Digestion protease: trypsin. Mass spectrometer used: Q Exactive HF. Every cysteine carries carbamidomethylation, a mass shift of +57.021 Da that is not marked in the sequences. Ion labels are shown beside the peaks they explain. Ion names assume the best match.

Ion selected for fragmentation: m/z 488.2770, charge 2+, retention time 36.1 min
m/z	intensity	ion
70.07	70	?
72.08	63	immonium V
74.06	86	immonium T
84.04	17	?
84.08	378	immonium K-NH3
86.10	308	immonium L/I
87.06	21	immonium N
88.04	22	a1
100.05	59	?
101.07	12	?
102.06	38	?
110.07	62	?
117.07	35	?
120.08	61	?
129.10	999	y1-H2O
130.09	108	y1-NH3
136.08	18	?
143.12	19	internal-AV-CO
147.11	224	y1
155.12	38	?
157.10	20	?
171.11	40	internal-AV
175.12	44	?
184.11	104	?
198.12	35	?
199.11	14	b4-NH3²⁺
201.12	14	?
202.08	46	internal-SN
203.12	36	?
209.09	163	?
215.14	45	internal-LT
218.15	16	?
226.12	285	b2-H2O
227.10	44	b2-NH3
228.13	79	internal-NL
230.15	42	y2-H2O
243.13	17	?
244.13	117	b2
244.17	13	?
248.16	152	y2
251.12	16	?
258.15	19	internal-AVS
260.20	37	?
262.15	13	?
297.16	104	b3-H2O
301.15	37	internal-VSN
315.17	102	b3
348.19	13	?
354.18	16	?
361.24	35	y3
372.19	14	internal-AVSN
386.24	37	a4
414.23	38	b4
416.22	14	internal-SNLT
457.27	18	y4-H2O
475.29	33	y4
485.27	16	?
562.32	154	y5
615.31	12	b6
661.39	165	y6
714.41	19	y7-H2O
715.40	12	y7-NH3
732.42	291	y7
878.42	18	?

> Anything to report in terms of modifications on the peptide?
No modification to report.

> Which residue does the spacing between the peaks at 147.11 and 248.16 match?
The separation is 101.05, consistent with threonine (T) at residue mass 101.05.

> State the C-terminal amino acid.
Lysine, symbol K.

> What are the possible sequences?
DKAVSNLTK
ID confidence: 99%

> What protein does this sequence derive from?
Leghemoglobin reductase (LOC100788043, I1MRV6), residues 122 to 130 (shared; other genes: 1).